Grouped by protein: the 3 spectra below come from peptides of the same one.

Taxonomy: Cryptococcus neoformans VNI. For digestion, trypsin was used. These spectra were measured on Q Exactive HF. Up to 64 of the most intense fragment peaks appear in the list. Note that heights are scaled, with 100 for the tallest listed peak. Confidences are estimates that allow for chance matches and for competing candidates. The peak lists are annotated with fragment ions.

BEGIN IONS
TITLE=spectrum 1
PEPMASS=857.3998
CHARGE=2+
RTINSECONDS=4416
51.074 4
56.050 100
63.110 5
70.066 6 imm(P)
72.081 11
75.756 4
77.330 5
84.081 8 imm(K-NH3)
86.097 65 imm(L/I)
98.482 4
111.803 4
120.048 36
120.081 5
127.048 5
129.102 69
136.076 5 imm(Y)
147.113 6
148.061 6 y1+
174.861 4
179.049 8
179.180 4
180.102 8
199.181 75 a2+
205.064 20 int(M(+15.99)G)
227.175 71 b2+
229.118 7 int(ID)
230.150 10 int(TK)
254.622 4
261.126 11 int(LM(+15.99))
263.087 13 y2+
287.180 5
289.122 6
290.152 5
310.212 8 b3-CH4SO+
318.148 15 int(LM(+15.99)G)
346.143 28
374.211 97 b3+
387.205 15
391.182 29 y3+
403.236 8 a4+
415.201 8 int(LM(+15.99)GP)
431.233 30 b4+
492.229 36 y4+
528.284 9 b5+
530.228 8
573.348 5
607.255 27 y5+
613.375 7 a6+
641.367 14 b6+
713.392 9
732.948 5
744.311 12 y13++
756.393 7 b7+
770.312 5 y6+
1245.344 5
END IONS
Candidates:
* LLM(+15.99)GPIDTSYDTKDE: 99%

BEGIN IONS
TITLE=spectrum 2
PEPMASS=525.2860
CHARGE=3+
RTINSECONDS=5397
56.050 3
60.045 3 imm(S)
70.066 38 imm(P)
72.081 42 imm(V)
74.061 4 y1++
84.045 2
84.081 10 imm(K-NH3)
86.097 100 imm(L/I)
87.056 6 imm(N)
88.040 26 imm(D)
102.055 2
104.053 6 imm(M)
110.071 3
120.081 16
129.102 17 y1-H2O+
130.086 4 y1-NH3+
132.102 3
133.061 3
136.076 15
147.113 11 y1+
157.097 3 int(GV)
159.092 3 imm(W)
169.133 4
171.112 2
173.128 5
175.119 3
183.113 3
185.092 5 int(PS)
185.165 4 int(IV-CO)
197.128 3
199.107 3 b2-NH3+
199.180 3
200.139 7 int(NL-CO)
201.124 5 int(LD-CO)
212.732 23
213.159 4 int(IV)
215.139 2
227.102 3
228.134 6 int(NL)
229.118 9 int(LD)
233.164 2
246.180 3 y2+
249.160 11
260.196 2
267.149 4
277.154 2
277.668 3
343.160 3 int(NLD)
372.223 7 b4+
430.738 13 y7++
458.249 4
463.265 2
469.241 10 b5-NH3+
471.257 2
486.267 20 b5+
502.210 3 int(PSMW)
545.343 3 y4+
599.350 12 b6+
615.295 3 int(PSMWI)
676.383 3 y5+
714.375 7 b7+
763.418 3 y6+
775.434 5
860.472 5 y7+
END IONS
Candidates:
* KSGVNLDPSMWIVK: 99%

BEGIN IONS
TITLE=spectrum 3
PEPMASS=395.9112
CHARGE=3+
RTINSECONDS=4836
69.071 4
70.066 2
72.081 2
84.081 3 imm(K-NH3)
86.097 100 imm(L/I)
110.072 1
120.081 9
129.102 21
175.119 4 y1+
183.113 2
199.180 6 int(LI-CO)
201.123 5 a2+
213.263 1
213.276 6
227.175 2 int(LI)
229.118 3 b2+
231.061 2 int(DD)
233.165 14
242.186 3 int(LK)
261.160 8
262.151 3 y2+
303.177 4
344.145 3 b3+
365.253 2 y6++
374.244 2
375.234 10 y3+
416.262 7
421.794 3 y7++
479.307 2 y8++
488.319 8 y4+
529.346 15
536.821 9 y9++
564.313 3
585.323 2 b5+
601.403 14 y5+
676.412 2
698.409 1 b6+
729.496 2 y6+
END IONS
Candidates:
* IDDLKLILSR: 99%

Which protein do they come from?
VWFA domain-containing protein (CNAG_02585, J9VI43).

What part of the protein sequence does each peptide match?
IDDLKLILSR (285-294), KSGVNLDPSMWIVK (453-466), LLMGPIDTSYDTKDE (467-481).

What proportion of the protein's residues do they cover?
39 out of 481 residues (8%).